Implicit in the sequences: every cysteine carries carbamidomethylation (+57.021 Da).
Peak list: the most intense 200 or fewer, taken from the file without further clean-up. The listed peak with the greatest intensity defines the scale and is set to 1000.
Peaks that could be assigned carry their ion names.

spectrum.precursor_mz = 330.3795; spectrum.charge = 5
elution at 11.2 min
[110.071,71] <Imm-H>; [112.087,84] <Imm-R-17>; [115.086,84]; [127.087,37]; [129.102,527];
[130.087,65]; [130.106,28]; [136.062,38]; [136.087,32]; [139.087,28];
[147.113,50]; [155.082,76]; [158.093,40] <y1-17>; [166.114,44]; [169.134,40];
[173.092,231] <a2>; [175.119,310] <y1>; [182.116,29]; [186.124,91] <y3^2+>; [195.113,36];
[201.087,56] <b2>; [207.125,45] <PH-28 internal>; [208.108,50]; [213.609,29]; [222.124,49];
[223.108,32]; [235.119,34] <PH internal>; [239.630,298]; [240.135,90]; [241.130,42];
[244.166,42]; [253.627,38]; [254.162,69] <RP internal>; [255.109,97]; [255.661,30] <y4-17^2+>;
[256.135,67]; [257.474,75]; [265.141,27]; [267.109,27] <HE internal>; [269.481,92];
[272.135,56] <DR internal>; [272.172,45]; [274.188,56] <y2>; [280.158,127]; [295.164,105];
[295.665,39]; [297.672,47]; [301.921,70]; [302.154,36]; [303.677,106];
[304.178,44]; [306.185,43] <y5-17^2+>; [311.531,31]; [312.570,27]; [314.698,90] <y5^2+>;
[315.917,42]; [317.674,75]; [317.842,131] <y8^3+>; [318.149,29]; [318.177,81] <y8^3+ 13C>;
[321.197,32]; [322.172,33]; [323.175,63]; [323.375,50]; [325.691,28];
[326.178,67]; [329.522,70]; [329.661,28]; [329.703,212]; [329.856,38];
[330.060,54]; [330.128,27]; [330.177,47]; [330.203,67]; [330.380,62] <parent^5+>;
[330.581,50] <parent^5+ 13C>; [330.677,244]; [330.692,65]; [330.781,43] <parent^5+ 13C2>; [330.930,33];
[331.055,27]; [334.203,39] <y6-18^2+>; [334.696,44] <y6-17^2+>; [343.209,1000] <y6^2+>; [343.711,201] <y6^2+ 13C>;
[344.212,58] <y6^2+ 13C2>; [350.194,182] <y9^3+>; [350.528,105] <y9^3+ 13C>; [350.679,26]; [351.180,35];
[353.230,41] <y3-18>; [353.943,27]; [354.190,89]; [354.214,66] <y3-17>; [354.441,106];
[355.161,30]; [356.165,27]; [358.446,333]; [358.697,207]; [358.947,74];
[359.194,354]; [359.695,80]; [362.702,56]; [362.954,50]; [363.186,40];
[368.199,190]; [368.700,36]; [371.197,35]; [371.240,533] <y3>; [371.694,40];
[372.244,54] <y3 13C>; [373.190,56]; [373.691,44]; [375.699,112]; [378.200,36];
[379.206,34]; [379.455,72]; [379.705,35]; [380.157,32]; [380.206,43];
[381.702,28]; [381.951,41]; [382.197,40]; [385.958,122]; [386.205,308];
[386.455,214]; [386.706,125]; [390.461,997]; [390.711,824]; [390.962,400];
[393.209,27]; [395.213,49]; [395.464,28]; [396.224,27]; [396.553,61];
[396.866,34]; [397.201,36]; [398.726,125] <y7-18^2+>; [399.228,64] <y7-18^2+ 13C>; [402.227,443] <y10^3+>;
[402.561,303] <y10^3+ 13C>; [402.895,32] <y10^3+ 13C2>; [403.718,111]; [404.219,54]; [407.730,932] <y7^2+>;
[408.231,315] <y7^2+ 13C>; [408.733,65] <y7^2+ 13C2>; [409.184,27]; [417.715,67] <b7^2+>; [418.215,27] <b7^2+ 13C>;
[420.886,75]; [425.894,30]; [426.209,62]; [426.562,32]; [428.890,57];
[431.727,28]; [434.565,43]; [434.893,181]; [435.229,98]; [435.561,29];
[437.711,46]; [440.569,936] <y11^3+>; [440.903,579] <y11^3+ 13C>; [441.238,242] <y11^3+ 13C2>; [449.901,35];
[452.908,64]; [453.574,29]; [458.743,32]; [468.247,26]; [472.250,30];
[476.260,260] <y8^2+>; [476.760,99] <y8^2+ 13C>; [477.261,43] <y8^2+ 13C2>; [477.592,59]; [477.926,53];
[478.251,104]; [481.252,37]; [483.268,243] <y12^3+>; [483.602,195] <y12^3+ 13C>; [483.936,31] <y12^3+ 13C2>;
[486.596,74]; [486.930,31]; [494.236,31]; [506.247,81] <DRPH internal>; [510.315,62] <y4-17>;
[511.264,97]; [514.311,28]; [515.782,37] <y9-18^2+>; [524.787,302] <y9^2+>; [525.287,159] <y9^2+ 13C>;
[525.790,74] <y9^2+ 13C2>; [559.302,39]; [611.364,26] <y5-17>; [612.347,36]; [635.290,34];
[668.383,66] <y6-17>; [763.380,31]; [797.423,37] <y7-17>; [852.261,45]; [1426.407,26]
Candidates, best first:
1. AEKDRPHEGTRPVR: near certain
PTMs: none | Theoretical neutral mass: 1646.8601 Da | Species: Homo sapiens | Precursor neutral mass: 1646.861 Da | Residues the ladder does not order: A1-E2, T10-R11

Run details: Origin (species): Homo sapiens. The sample: clinical group: histologically normal; time: adult; material: natural killer cells; extract: SDS-PAGE gel protein fractionation; method: gel fractionation, LTQ Orbitrap Elite; fraction: 18. Method used for fragmentation: HCD.